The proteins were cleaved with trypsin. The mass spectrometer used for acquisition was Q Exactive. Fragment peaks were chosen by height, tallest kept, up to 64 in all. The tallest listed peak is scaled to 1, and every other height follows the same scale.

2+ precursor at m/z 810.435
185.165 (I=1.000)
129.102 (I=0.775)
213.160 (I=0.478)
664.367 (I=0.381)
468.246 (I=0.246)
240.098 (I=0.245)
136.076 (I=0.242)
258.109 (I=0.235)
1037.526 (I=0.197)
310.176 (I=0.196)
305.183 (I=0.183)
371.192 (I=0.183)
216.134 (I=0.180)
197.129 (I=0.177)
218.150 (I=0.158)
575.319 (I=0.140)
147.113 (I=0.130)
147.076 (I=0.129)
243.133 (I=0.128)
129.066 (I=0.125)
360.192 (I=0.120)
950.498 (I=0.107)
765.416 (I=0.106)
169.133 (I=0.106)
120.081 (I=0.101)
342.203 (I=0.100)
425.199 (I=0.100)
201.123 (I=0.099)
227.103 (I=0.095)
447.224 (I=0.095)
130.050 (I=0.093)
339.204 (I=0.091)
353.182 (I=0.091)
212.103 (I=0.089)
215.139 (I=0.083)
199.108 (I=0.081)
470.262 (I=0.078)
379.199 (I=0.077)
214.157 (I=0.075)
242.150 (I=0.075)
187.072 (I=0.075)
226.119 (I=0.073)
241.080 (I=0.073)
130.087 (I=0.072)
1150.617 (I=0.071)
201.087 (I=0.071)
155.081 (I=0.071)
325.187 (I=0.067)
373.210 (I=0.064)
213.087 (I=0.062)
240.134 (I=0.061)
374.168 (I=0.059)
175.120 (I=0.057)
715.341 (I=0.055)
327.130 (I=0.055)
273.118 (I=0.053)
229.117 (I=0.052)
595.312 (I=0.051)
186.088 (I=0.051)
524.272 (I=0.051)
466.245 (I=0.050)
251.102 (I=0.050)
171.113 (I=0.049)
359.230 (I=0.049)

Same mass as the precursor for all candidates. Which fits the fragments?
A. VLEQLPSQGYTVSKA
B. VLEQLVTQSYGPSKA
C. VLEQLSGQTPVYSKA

It's C: VLEQLSGQTPVYSKA. The matched b and y ions number 7 for A, 7 for B and 11 for C.

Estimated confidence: very strong
Fragment assignments: 218.150: y2, 305.183: y3, 468.246: y4, 664.367: y6, 765.416: y7, 950.498: y9, 1037.526: y10, 1150.617: y11, 213.160: b2, 342.203: b3, 470.262: b4, 201.123: y2-NH3, 185.165: a2, 273.118: SGQ internal, 353.182: LEQ-H2O internal, 360.192: PVY internal, 371.192: LEQ internal, 374.168: SGQT internal, 379.199: YSK internal, 447.224: PVYS internal, 575.319: PVYSK internal, 136.076: Y immonium